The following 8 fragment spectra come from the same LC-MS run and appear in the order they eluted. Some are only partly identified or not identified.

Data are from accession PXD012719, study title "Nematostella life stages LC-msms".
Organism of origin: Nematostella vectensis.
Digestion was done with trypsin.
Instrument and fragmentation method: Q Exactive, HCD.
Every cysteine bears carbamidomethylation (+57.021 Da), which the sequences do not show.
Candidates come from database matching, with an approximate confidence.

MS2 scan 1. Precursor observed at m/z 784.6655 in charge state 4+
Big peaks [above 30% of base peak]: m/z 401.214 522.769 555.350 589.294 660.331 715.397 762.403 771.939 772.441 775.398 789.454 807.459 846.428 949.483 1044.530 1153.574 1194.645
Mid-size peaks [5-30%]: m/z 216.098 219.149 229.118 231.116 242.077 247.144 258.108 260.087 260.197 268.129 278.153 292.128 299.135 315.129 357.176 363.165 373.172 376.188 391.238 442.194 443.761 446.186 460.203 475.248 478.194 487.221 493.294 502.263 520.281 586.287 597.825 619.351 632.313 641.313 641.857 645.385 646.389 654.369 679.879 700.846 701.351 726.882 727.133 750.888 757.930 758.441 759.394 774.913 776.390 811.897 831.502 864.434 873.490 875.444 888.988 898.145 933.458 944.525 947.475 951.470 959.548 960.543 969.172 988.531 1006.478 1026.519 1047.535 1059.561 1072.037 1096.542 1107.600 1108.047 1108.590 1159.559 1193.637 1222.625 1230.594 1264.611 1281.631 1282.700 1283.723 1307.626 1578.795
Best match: KLDVVPPHVIMEALAYQADPTSVASTPER via the M+1 peak (high, 98%)
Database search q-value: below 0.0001 | Taxon: Nematostella vectensis | Measured neutral mass: 3134.633 Da (M+1 peak)
Assignments: 1044.53 = y10, 807.46 = b15²⁺, 660.33 = y6, 715.40 = b13²⁺, 772.44 = b14²⁺+i, 846.43 = y8, 771.94 = b14²⁺, 589.29 = y5, 522.77 = y10²⁺, 555.35 = b5, 401.21 = y3, 759.39 = y7, 1159.56 = y11, 1230.59 = y12, 502.26 = y4, 1281.63 = y24-H2O²⁺, 988.53 = b18²⁺, 443.76 = b8²⁺, 947.48 = y9, 679.88 = b12²⁺, 1026.52 = y10-H2O, 888.99 = b16²⁺, 315.13 = internal-QAD, 478.19 = internal-YQAD, 493.29 = b9²⁺, 357.18 = internal-ASTP, 363.17 = internal-AYQ

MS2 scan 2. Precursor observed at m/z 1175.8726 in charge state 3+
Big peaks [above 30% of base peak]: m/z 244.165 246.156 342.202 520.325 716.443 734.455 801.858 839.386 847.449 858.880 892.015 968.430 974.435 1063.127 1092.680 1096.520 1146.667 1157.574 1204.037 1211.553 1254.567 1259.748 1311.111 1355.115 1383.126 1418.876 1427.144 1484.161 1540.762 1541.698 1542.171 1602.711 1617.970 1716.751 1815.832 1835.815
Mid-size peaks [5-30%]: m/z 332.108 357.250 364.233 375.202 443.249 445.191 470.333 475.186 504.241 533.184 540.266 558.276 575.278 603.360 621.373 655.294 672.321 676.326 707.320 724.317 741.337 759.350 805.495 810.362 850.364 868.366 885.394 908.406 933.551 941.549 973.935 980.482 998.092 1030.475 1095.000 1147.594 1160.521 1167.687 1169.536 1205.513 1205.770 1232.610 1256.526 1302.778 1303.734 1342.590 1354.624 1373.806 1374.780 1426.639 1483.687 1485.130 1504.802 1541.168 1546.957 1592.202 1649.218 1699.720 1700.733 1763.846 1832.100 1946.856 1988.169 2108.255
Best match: LLDTDNSGSLTSMELMVNPYMDKEYTAEEAR via the M+2 peak (high, 99%)
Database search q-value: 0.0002 | Taxon: Nematostella vectensis | Measured neutral mass: 3524.596 Da (M+2 peak)
Assignments: 1602.71 = y13, 1716.75 = y14, 1254.57 = y21²⁺, 858.88 = y14²⁺, 801.86 = y13²⁺, 1383.13 = y24²⁺, 1427.14 = y25²⁺+i, 1096.52 = y9, 1204.04 = y20²⁺, 839.39 = y7, 1355.12 = y23²⁺+i, 974.44 = y16²⁺+i, 342.20 = b3, 246.16 = y2, 968.43 = y8, 1311.11 = y22²⁺, 1211.55 = y10, 1815.83 = y15, 1030.48 = y17²⁺, 1426.64 = y25²⁺, 973.94 = y16²⁺, 558.28 = b5, 1354.62 = y23²⁺, 1649.22 = y29²⁺, 908.41 = y15²⁺, 1700.73 = y14-NH3+i, 1342.59 = y11, 1160.52 = y19²⁺, 1095.00 = y18²⁺, 504.24 = y4, 676.33 = y6, 575.28 = y5, 1541.17 = y27²⁺, 375.20 = y3, 672.32 = b6, 1946.86 = y16, 759.35 = b7, 445.19 = internal-LDTD, 1699.72 = y14-NH3, 443.25 = b4, 1169.54 = precursor-NH3³⁺, 850.36 = y14-NH3²⁺, 655.29 = b6-NH3, 540.27 = b5-H2O, 741.34 = b7-H2O, 885.39 = b9-H2O, 332.11 = internal-DTD

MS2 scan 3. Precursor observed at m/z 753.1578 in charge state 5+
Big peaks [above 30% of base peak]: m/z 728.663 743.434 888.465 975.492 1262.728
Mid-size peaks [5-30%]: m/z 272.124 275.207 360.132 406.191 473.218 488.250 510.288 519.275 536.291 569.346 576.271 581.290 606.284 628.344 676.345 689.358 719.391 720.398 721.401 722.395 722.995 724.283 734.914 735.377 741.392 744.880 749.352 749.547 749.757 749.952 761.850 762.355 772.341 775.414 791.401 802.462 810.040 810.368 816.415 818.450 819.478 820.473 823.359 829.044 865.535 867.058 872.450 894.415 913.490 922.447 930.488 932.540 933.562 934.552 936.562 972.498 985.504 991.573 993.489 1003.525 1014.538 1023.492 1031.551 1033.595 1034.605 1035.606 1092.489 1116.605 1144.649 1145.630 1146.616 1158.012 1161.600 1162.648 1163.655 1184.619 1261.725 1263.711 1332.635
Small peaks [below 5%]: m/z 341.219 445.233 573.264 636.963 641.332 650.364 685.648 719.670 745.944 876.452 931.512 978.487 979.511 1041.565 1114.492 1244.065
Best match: HNDLEDVGKDVYHHTFFEMLGNWSFGDFFKK via the M+2 peak (fairly high, 90%)
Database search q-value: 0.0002 | Taxon: Nematostella vectensis | Measured neutral mass: 3760.753 Da (M+2 peak)
Assignments: 975.49 = y8, 728.66 = b18³⁺, 888.47 = y7, 762.36 = b13²⁺+i, 741.39 = y6, 772.34 = b19³⁺, 724.28 = b6, 829.04 = b21³⁺, 823.36 = b7, 749.55 = precursor-NH3⁵⁺+i, 1092.49 = b18²⁺, 761.85 = b13²⁺, 569.35 = y4, 1158.01 = b19²⁺, 810.37 = b20³⁺+i, 867.06 = b22³⁺, 1332.64 = y11, 749.35 = precursor-NH3⁵⁺, 488.25 = y8²⁺, 581.29 = y9²⁺, 275.21 = y2, 272.12 = internal-DVG, 810.04 = b20³⁺, 685.65 = b17³⁺

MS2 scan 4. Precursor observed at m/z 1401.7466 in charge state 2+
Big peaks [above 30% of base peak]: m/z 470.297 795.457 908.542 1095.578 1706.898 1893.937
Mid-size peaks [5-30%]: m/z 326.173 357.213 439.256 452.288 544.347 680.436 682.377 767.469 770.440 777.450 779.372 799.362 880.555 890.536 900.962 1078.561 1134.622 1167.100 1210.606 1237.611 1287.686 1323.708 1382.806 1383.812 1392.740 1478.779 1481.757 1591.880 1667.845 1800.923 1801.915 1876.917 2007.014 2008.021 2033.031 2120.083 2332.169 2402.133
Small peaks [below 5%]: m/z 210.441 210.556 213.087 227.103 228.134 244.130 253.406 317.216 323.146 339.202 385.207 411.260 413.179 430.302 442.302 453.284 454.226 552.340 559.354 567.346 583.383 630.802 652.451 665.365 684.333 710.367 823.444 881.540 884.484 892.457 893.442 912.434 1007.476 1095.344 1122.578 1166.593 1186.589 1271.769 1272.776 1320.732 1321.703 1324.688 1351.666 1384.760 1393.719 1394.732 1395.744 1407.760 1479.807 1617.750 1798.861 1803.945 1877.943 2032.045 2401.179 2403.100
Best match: LDKLPDILPEWSAIDPNNPENLLGK via the M+1 peak (high, 99%)
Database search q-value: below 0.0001 | Taxon: Nematostella vectensis | Measured neutral mass: 2801.479 Da (M+1 peak)
Assignments: 1095.58 = y10, 908.54 = b8, 1893.94 = y17, 470.30 = b4, 1706.90 = b15, 795.46 = b7, 770.44 = y7, 1210.61 = y11, 326.17 = internal-LPD, 2008.02 = y18+i, 880.56 = a8, 439.26 = internal-LPDI, 452.29 = b4-H2O, 2332.17 = y21, 357.21 = b3, 1481.76 = y14, 544.35 = y5, 2007.01 = y18, 1667.85 = y15, 682.38 = b6, 1078.56 = y10-NH3, 777.45 = b7-H2O, 1591.88 = b14, 1392.74 = precursor-NH3²⁺, 1134.62 = b10, 1876.92 = y17-NH3, 2120.08 = y19, 767.47 = a7, 1478.78 = b13, 890.54 = b8-H2O, 1167.10 = y21²⁺+i, 1323.71 = y12, 2032.05 = b18, 884.48 = y8, 1166.59 = y21²⁺, 1320.73 = b11, 1395.74 = y13+i, 1394.73 = y13, 1803.95 = b16, 213.09 = internal-PD, 317.22 = y3, 339.20 = b3-H2O, 567.35 = b5, 430.30 = y4, 1407.76 = b12, 442.30 = a4, 684.33 = internal-PEWSAI, 228.13 = internal-NL, 454.23 = internal-PENL, 1186.59 = b21²⁺, 244.13 = internal-DK, 413.18 = internal-PEW, 227.10 = internal-PE

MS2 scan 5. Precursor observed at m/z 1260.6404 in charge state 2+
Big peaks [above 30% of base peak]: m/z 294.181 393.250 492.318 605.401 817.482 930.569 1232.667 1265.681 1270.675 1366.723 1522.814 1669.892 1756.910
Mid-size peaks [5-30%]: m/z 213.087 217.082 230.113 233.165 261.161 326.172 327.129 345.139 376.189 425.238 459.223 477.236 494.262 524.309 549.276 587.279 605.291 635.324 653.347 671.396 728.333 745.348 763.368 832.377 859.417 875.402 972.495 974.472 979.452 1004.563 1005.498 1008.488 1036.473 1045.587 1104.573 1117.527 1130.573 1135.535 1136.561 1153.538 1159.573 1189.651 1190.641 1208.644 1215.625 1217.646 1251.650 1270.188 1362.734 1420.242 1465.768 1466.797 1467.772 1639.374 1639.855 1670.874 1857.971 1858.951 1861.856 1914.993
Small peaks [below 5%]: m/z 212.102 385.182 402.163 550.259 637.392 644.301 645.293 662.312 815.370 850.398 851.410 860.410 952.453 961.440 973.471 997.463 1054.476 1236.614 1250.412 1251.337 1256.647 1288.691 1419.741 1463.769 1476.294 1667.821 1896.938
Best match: FLDTQGTSFGVTGYDLPDIVVFK via the M+1 peak (high, 99%)
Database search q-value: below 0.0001 | Taxon: Nematostella vectensis | Measured neutral mass: 2519.266 Da (M+1 peak)
Assignments: 817.48 = y7, 1366.72 = y12, 1522.81 = y14, 393.25 = y3, 930.57 = y8, 1265.68 = y11, 294.18 = y2, 492.32 = y4, 1669.89 = y15, 605.40 = y5, 1756.91 = y16, 1045.59 = y9, 1914.99 = y18, 376.19 = b3, 233.17 = a2, 326.17 = internal-DLP, 605.29 = b5, 1465.77 = y13, 524.31 = internal-PDIVV, 261.16 = b2, 477.24 = b4, 832.38 = b8-H2O, 425.24 = internal-PDIV, 230.11 = internal-TQ, 763.37 = b7, 1208.64 = y10, 745.35 = b7-H2O, 217.08 = internal-DT, 979.45 = b9-H2O, 327.13 = internal-DTQ-H2O, 1251.65 = precursor-NH3²⁺, 1190.64 = y10-H2O, 345.14 = internal-DTQ, 587.28 = b5-H2O, 1153.54 = b11, 213.09 = internal-PD, 1036.47 = b10-H2O, 459.22 = b4-H2O, 1135.54 = b11-H2O, 1857.97 = y17, 402.16 = internal-DTQG, 1054.48 = b10, 644.30 = b6-H2O, 997.46 = b9, 662.31 = b6, 1896.94 = y18-H2O, 1236.61 = b12-H2O, 645.29 = b6-NH3, 212.10 = internal-TQ-H2O, 850.40 = b8

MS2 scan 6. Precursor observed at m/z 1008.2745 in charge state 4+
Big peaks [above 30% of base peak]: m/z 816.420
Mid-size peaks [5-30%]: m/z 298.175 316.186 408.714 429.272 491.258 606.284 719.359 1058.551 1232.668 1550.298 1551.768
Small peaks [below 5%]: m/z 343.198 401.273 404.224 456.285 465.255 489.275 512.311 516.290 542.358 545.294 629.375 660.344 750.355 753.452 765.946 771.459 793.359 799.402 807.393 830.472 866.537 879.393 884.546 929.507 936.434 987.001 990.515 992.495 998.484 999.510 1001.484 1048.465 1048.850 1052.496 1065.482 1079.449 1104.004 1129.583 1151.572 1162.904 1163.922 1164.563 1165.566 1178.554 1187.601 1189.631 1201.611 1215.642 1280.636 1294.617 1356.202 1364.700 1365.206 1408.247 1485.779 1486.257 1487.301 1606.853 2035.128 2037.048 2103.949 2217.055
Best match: TTIILTQLIGNYAKEFEVGEDKYTIEEIPLDSGATR via the M+2 peak (high, 99%)
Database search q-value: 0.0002 | Measured neutral mass: 4029.069 Da (M+2 peak)
Assignments: 816.42 = y8, 408.71 = y8²⁺, 491.26 = y5, 606.28 = y6, 1232.67 = b22²⁺, 298.18 = b3-H2O, 1550.30 = b27²⁺, 719.36 = y7, 429.27 = b4, 316.19 = b3, 1058.55 = y10, 1356.20 = b24-NH3²⁺, 1485.78 = b26²⁺, 884.55 = b8, 929.51 = y9, 542.36 = b5, 1187.60 = y11, 866.54 = b8-H2O, 1365.21 = b24²⁺+i, 404.22 = y4, 771.46 = b7, 465.26 = y9²⁺, 1048.85 = y28³⁺, 1162.90 = y31³⁺, 799.40 = y8-NH3, 753.45 = b7-H2O, 2035.13 = b18, 1606.85 = b28²⁺, 1364.70 = b24²⁺, 456.29 = internal-ILTQ, 830.47 = b15²⁺, 401.27 = a4, 343.20 = internal-LTQ, 765.95 = b14²⁺

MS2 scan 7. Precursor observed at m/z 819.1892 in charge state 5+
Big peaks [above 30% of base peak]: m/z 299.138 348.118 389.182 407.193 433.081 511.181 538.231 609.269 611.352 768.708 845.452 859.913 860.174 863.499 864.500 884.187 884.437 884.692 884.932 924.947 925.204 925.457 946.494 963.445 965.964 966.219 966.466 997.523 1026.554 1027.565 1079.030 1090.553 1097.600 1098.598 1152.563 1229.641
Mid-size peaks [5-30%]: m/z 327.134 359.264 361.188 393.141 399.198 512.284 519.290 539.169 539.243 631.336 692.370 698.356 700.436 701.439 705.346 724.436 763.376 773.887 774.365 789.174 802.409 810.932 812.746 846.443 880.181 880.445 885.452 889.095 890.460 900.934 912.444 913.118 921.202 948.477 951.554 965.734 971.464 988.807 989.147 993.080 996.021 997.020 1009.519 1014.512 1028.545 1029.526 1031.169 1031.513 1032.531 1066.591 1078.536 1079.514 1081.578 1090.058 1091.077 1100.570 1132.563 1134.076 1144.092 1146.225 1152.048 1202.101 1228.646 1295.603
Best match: DNYYVDDIKDIADFVFEMDKQTYGHDNLIVIHDK via the M+3 peak (low, 40%); or DNYYVDDIKDIADFVFEMDKQ[Deamidated]TYGHDNLIVIHDK via the M+2 peak (very low, 30%); or DNYYVDDIKDIADFVFEMDKQTYGHDN[Deamidated]LIVIHDK via the M+2 peak (very low, 15%); or something unlisted (very low, 15%)
Taxon: Nematostella vectensis | Measured neutral mass: 4090.910 Da (M+3 peak)
Assignments (top candidate): 1079.03 = y18²⁺+i, 611.35 = y5, 399.20 = y3, 1152.05 = y19²⁺, 393.14 = b3, 948.48 = y16²⁺, 512.28 = y4, 1078.54 = y18²⁺, 724.44 = y6, 1031.17 = y26³⁺, 1066.59 = y9, 912.44 = y23³⁺, 951.55 = y8

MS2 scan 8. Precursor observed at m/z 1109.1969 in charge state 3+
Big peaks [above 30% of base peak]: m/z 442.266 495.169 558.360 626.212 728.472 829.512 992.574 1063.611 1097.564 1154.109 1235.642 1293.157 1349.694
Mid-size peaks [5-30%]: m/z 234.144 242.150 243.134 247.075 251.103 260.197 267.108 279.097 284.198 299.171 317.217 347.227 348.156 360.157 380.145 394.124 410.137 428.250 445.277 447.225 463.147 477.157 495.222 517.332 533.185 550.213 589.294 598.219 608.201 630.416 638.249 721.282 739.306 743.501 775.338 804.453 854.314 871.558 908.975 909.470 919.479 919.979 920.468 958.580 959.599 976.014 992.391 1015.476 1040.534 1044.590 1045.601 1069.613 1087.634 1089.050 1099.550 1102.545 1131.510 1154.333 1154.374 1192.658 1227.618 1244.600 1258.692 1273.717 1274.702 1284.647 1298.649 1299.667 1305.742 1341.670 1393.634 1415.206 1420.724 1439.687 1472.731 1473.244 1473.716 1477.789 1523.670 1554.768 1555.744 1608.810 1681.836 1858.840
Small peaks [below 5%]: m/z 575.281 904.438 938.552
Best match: TDYDMIDYLNELRESCLEAYTGIIQGLK via the M+2 peak (high, 99%)
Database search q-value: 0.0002 | Taxon: Nematostella vectensis | Measured neutral mass: 3324.569 Da (M+2 peak)
Assignments: 1293.16 = y22²⁺, 829.51 = y8, 992.57 = y9, 495.17 = b4, 1097.56 = y19²⁺, 626.21 = b5, 1154.11 = y20²⁺, 728.47 = y7, 1349.69 = y23²⁺, 1063.61 = y10, 1235.64 = y21²⁺, 558.36 = y5, 1192.66 = y11, 445.28 = y4, 1473.24 = y25²⁺+i, 1415.21 = y24²⁺, 317.22 = y3, 279.10 = internal-DY, 394.12 = internal-DYD, 919.98 = y16²⁺+i, 1284.65 = y22-NH3²⁺, 410.14 = internal-YDM, 976.01 = y17²⁺, 1305.74 = y12, 299.17 = internal-IQG, 608.20 = b5-H2O, 477.16 = b4-H2O, 380.15 = b3, 1045.60 = y10-H2O, 1040.53 = y18²⁺, 260.20 = y2, 739.31 = b6, 360.16 = internal-DMI, 1523.67 = b26-H2O²⁺, 1681.84 = y15, 919.48 = y16²⁺, 721.28 = b6-H2O, 242.15 = internal-IQ, 1858.84 = b15, 1472.73 = y25²⁺, 247.08 = internal-DM, 598.22 = a5, 251.10 = internal-DY-CO, 854.31 = b7, 284.20 = internal-GII, 1102.55 = precursor-H2O³⁺, 1089.05 = y19-NH3²⁺, 428.25 = y4-NH3, 243.13 = internal-EL